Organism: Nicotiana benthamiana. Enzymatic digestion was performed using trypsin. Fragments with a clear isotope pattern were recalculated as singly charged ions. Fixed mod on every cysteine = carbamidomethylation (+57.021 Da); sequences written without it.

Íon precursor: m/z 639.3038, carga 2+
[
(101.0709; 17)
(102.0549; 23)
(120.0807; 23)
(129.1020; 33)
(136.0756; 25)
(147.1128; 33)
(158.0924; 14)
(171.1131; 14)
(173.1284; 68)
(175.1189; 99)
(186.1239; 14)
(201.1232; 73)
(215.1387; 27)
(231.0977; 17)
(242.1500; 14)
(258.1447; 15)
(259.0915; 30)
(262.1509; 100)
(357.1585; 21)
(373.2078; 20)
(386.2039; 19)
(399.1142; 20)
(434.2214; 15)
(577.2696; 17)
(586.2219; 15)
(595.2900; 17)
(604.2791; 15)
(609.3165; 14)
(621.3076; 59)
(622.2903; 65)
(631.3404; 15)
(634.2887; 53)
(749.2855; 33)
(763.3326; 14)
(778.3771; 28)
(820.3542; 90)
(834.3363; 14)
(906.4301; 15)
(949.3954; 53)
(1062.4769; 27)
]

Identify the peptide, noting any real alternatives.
{"EELQM(+15.99)DIQQK": "99%"}

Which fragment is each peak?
{"147.1128": "y1", "631.3404": "y5", "778.3771": "y6", "906.4301": "y7", "259.0915": "b2", "129.1020": "y1-H2O", "258.1447": "y2-NH3", "386.2039": "y3-NH3", "102.0549": "a1", "231.0977": "a2", "101.0709": "imm(Q)"}

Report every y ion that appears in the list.
y1, y5, y6 and y7.

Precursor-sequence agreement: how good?
Calculated m/z 639.3057 implies an error of -3.0 ppm.